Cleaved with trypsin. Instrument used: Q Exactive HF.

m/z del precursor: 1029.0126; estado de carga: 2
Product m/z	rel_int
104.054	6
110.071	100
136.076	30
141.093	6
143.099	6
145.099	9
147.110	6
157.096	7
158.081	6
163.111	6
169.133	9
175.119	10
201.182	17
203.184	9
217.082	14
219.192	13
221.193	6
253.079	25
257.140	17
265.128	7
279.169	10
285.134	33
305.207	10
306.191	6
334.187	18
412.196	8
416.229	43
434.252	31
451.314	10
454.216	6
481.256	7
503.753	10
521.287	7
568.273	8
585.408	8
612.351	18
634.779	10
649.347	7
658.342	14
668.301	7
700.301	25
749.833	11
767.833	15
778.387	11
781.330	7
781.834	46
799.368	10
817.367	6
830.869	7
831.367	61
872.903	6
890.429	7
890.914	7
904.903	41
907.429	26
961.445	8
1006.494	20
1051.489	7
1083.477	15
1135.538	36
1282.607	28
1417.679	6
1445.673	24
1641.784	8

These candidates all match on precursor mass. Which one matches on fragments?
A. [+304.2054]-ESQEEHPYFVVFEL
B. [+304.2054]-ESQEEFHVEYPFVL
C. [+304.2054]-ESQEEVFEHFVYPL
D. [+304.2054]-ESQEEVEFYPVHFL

[+304.2054]-ESQEEVEFYPVHFL, listed as D.

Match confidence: 0.99
Annotated peaks:
mz,ion
110.071,imm. H
136.076,imm. Y
279.169,y2
334.187,int PVH
416.229,y3
434.252,b1
481.256,int PVHF
521.287,b2
612.351,y5
649.347,b3
778.387,b4
907.429,b5
1006.494,b6
1135.538,b7
1282.607,b8
1417.679,a9
1445.673,b9
1641.784,b11